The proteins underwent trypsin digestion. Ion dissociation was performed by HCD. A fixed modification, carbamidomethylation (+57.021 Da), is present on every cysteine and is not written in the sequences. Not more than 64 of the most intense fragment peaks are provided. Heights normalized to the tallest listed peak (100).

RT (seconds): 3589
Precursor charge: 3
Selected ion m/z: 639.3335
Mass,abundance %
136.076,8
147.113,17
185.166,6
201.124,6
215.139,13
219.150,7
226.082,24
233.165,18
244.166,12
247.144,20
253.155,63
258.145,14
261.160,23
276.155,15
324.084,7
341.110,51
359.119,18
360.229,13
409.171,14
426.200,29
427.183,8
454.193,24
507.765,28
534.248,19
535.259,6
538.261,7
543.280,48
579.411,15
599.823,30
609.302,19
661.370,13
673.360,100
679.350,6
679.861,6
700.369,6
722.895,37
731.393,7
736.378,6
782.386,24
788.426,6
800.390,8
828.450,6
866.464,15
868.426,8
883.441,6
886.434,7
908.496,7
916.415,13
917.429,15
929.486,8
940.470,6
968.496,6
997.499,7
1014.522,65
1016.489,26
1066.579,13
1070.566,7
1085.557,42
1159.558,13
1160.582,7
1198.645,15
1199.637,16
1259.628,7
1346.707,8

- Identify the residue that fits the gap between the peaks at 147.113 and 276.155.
  Measured gap 129.042 versus residue mass 129.043: a match to glutamate (E).

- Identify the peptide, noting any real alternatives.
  {"ENDLVFLAPERINEEK": "high, 99%"}

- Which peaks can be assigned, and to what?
  147.113: y1 | 219.150: internal VF-CO | 226.082: b2-H2O | 233.165: internal FL-CO | 247.144: internal VF | 258.145: y2-H2O | 261.160: internal FL | 276.155: y2 | 341.110: b3-H2O | 359.119: b3 | 360.229: internal LVF | 454.193: b4-H2O | 507.765: y8^2+ | 543.280: y9^2+ | 599.823: y10^2+ | 673.360: y11^2+ | 722.895: y12^2+ | 788.426: y6 | 997.499: y8-NH3 | 1014.522: y8 | 1085.557: y9 | 1198.645: y10

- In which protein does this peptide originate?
  Probable helicase senataxin (SETX, Q7Z333), residues 1807 to 1822.